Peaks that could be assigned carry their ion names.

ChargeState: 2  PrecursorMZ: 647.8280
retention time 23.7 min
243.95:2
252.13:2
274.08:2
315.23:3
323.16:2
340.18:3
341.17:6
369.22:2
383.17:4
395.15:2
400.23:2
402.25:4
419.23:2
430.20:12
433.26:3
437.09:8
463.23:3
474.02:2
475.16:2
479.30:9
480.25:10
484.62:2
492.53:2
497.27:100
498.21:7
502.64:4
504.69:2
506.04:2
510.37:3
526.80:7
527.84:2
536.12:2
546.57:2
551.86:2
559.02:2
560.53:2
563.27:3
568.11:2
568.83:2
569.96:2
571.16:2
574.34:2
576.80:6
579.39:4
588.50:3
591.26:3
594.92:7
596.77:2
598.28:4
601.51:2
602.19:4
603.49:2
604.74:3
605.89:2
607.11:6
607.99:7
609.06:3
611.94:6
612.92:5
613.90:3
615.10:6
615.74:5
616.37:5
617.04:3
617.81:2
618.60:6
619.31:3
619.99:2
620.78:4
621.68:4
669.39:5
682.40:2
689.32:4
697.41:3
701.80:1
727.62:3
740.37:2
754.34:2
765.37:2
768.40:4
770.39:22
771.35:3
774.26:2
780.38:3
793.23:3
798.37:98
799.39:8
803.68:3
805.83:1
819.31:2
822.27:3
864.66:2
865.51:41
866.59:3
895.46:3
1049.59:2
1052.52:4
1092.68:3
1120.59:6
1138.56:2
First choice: unknown
Precursor neutral mass: 1293.641 Da

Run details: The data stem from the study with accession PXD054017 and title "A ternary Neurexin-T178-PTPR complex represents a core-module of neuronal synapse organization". The study covers Mus musculus and Rattus norvegicus. Sample conditions: material: brain membrane fraction; treatment: affinity purification with anti-GBRA1; method: Orbitrap Elite, CID top10. The proteins were cleaved with trypsin. Fragments were measured at unit resolution, so match them within 0.5 m/z.